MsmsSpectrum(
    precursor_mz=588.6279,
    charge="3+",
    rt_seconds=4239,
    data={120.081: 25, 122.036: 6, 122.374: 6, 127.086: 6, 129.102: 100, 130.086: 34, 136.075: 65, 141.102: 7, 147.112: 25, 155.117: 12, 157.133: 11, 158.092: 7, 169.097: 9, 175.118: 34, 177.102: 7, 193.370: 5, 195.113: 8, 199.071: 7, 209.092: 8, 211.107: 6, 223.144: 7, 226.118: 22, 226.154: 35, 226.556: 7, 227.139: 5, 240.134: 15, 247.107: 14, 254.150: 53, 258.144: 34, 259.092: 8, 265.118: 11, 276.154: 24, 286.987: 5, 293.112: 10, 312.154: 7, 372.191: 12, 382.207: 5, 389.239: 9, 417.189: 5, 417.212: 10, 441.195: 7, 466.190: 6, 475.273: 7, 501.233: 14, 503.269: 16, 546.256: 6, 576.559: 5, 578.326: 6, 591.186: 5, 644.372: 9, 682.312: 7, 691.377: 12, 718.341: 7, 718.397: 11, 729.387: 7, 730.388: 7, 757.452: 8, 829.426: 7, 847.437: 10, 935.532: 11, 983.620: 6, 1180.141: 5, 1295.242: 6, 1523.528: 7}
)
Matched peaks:
ion	m/z
y1	147.11
y2	276.15
y3	389.24
y6	718.40
y7	847.44
b2	254.15
b3	417.21
b4	546.26
y1-H2O	129.10
y1-NH3	130.09
y2-H2O	258.14
y7-H2O	829.43
a2	226.15
internal EENK	501.23
imm Y	136.08
Possible identities: {"(+26)-LNYEENKEESLLEK": "90%"}
Mods: an acetaldehyde adduct on the N-terminus | Error: -0.4 ppm | Share of listed intensity explained: 50% | Neutral mass: 1762.862 Da

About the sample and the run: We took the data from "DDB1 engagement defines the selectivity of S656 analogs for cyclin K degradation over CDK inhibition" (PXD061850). Source organism: Homo sapiens. Conditions of this sample: strain: OCI-AML5; material: cells. Proteolysis was carried out with trypsin. Precursors were fragmented using HCD; instrument: Q Exactive HF.